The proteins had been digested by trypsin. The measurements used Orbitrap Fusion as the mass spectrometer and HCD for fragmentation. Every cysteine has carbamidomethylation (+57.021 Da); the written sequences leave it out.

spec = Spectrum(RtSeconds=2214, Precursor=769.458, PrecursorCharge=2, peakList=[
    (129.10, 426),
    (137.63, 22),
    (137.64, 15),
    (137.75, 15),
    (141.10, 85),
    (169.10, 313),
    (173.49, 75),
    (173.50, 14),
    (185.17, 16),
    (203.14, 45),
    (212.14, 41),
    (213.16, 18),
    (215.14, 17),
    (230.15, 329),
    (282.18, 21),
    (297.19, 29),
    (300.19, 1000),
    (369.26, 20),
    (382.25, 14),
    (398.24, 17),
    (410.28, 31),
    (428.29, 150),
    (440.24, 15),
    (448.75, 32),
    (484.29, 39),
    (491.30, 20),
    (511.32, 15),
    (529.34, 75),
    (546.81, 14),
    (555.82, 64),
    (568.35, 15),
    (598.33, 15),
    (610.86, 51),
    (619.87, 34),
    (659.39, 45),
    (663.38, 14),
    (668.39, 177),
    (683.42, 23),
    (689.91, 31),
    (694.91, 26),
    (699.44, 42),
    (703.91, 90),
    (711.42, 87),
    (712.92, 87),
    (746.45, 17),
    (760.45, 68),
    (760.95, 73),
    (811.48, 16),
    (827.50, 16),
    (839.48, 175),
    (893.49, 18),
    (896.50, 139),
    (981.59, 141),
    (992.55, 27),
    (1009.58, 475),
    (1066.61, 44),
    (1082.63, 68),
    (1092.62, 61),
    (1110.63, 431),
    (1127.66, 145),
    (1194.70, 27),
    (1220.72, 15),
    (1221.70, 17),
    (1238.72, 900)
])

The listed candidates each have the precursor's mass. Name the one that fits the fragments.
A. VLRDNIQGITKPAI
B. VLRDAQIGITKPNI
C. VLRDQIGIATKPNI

A, namely VLRDNIQGITKPAI.

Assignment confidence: 99%
Peak labels:
141.10	int PA-28
169.10	int PA
185.17	a2
203.14	y2
212.14	int TK-18
213.16	b2
215.14	int IT
230.15	int TK
282.18	y3-18
297.19	int KPA
300.19	y3
369.26	b3
398.24	int TKPA
410.28	y4-18
428.29	y4
440.24	b8-17^2+
448.75	b8^2+
484.29	b4
511.32	y5-18
529.34	y5
546.81	b10-18^2+
555.82	b10^2+
598.33	b5
610.86	b11-18^2+
619.87	b11^2+
659.39	b12-18^2+
663.38	y12^2+
668.39	b12^2+
683.42	a6
694.91	b13-18^2+
699.44	y7
703.91	b13^2+
711.42	b6
760.45	parent-18^2+
760.95	parent-17^2+
811.48	a7
827.50	y8
839.48	b7
896.50	b8
981.59	a9
992.55	b9-17
1009.58	b9
1082.63	a10
1092.62	b10-18
1110.63	b10
1220.72	b11-18
1221.70	b11-17
1238.72	b11